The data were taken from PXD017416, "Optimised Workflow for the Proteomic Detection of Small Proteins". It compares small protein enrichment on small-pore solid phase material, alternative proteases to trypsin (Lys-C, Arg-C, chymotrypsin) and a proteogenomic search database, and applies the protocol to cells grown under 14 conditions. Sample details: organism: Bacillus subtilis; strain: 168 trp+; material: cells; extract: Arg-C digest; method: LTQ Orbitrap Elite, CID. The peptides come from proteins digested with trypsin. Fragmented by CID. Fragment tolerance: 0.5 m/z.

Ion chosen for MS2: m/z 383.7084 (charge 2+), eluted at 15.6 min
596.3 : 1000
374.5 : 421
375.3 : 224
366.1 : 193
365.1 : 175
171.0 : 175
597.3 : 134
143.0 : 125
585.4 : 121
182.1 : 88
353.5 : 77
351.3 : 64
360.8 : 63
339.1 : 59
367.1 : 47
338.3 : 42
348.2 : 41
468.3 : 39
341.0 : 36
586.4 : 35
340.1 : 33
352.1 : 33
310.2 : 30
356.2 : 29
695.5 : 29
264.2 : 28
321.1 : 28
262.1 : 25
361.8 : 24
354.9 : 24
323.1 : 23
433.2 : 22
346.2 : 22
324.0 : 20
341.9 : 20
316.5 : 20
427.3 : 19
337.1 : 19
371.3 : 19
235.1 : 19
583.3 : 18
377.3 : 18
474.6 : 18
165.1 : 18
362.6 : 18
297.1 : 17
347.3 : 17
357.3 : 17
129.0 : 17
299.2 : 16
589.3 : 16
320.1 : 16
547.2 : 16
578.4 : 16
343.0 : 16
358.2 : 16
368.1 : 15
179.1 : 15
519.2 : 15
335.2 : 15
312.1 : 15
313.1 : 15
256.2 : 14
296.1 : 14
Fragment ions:
mz,ion
182.1,y1 +Y
468.3,y4 +QGT
596.3,y5 +K
695.5,y6 +V
348.2,y6^2+
171.0,b2 +AV
585.4,b6
143.0,a2
374.5,parent-H2O^2+
586.4,b6 isotope
597.3,y5 isotope
Assignment: AVKQGTY - 0.95
PTMs: none
Molecular formula: C34H55N9O11
Calculated mass: 765.4021 Da
Mass error: +0.2 ppm
Explained intensity: 55%
Bonds covered: 4 of 6
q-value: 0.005
Specificity: one end was not made by the enzyme